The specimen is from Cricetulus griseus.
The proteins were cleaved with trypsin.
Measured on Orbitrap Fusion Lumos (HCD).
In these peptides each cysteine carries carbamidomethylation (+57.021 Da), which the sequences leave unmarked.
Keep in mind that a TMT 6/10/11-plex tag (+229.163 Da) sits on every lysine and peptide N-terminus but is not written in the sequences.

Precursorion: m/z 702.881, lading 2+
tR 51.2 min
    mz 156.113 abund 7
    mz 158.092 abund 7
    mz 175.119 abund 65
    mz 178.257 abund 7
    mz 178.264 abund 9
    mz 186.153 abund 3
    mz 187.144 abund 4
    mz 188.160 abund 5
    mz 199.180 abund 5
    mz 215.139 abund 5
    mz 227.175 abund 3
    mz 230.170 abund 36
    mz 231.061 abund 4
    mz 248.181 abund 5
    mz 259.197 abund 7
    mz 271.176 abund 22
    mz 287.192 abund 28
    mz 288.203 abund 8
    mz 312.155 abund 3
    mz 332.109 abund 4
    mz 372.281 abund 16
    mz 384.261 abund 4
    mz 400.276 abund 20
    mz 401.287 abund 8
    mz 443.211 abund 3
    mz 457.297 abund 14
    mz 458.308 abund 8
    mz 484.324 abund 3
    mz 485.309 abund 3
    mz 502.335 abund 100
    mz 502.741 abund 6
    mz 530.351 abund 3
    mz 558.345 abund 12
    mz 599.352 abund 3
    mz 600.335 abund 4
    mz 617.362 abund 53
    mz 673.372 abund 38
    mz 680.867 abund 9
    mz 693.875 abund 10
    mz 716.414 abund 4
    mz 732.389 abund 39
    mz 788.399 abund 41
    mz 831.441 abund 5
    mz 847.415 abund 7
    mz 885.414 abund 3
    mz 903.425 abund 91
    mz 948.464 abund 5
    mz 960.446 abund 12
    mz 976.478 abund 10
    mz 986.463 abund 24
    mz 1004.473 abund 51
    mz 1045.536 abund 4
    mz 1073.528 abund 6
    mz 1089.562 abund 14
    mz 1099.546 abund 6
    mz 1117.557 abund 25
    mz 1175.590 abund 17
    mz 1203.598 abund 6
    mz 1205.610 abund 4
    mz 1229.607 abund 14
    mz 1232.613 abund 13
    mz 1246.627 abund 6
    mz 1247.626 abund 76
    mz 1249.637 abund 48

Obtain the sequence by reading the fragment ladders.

Precursor: m/z 702.881; charge: 2+; neutral mass: 1403.747 Da.

Series: y; read from: C-terminus; start: water plus a proton (19.018):
y1 175.119: +156.101 = R
y2 288.203: +113.084 = L/I
y3 401.287: +113.084 = L/I
y4 502.335: +101.048 = T
y5 617.362: +115.027 = D
y6 732.389: +115.027 = D
y7 847.415: +115.026 = D
y8 948.464: +101.049 = T
Beyond the last y ion, up to the whole peptide (MH+): 456.29 = a gap that could be A + R, or L/I + N, or Q + V, after taking off the terminal +229.16

From a start of one proton (1.007), the b ions read from the N-terminal end:
b1 287.192: +286.185 = G with the terminal +229.16
b2 400.276: +113.084 = L/I
b3 457.297: +57.021 = G
b4 558.345: +101.048 = T
b5 673.372: +115.027 = D
b6 788.399: +115.027 = D
b7 903.425: +115.026 = D
b8 1004.473: +101.048 = T
b9 1117.557: +113.084 = L/I
Beyond the last b ion, up to the whole peptide (MH+, less water): 269.19 = a gap that could be L/I + R

GLGTDDDTLIR, calculated mass 1403.746 Da, is the peptide that was matched. The mass differences alone cannot distinguish L from I.

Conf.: almost certain
Annotation: 158.092 y1-NH3, 175.119 y1, 187.144 internal-TL-CO, 199.180 internal-LI-CO, 215.139 internal-TL, 227.175 internal-LI, 230.170 tag ion, 231.061 internal-DD, 259.197 a1, 271.176 y2-NH3, 287.192 b1, 288.203 y2, 332.109 internal-TDD, 372.281 a2, 384.261 y3-NH3, 400.276 b2, 401.287 y3, 457.297 b3, 484.324 y4-H2O, 485.309 y4-NH3, 502.335 y4, 530.351 a4, 558.345 b4, 599.352 y5-H2O, 600.335 y5-NH3, 617.362 y5, 673.372 b5, 693.875 prec-H2O++, 732.389 y6, 788.399 b6, 847.415 y7, 885.414 b7-H2O, 903.425 b7, 948.464 y8, 976.478 a8, 986.463 b8-H2O, 1004.473 b8, 1089.562 a9, 1099.546 b9-H2O, 1117.557 b9